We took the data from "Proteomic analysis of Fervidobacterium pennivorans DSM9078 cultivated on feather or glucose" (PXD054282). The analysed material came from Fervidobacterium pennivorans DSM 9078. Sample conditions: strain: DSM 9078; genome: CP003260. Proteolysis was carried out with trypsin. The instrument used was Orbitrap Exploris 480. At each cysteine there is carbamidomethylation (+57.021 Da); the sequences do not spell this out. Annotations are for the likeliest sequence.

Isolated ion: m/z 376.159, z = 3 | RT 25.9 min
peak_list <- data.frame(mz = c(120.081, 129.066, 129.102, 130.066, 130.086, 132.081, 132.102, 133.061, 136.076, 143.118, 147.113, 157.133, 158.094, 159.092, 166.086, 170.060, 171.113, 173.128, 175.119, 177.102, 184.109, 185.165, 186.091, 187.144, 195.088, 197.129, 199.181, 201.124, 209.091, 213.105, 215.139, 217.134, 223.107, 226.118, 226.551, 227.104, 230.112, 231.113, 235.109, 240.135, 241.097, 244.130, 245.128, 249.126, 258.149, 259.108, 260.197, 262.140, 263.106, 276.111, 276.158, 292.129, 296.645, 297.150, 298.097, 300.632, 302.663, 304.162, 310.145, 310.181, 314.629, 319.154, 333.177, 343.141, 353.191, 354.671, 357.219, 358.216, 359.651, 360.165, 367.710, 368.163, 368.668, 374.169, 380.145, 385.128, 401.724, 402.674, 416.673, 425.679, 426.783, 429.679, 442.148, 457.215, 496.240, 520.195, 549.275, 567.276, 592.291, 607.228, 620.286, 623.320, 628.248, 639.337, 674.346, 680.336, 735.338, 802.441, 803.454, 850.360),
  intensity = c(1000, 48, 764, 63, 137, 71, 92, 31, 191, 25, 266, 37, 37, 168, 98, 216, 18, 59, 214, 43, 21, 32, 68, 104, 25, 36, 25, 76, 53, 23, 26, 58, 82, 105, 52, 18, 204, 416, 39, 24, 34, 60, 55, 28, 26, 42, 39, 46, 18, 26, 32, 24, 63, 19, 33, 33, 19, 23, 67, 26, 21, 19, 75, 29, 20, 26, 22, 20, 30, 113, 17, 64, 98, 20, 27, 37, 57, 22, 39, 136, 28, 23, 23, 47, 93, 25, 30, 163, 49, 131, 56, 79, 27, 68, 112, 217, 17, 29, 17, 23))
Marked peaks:
166.09: y1
223.11: y2
360.17: y3
520.20: y4
607.23: y5
368.16: y6++
850.36: y7
425.68: y7++
359.65: y6-NH3++
416.67: y7-H2O++
259.11: b2-H2O
249.13: a2
385.13: internal SCH
442.15: internal SCHG
120.08: imm(F)
Suggested sequence: EFDKSCHGF
How sure: 0.98
Backbone bonds with an ion: 7 of 8
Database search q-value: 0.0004
Source protein: FAD:protein FMN transferase (Ferpe_1092, H9UCF4)
Precursor neutral mass: 1125.455 Da
Order not fixed by the main ion series: E1-F2